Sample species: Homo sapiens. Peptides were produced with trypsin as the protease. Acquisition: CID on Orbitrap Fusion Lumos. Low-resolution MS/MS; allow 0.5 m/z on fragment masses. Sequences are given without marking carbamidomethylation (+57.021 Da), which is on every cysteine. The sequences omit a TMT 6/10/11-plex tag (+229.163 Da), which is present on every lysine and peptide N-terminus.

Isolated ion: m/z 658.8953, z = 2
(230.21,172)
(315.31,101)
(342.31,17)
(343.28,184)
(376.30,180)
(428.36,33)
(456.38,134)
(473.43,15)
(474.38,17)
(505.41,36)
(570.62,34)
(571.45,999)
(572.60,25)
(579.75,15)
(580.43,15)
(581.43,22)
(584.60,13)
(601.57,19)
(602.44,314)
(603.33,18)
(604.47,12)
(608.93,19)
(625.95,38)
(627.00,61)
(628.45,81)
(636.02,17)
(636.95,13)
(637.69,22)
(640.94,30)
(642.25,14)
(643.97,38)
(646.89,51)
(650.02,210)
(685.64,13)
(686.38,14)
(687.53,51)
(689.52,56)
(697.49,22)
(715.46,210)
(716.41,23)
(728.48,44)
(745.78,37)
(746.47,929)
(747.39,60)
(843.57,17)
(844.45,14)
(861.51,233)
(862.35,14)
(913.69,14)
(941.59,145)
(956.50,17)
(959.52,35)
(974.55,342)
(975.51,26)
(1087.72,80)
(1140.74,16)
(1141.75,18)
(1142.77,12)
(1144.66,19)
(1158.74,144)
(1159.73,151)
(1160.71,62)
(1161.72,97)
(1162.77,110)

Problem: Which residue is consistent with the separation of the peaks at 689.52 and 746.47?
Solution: Subtraction gives 56.95, which matches the residue mass of glycine (G) (57.02).

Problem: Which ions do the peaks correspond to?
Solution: a1 at 315.31, b1 at 343.28, y1 at 376.30, a2 at 428.36, b2 at 456.38, y2 at 505.41, b3 at 571.45, b3 iso1 at 572.60, y3 at 602.44, y3 iso1 at 603.33, b4 at 628.45, parent-H2O^2 at 650.02, a5 at 687.53, y4 at 689.52, b5-H2O at 697.49, b5 at 715.46, b5 iso1 at 716.41, y5-H2O at 728.48, y5 at 746.47, y5 iso1 at 747.39, y6 at 861.51, y6 iso1 at 862.35, b7 at 941.59, y7 at 974.55, y7 iso1 at 975.51

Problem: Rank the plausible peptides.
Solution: ILDGSPEK
Est. probability: 99%
Not ruled out: n/a

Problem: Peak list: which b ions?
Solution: b1, b2, b3, b4, b5 and b7.

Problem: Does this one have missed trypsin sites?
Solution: The peptide contains none.

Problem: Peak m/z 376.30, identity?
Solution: The peak at m/z 376.30 belongs to y1, i.e. the last residue (K), charge 1+.

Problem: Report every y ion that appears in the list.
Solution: y1, y2, y3, y4, y5, y6 and y7.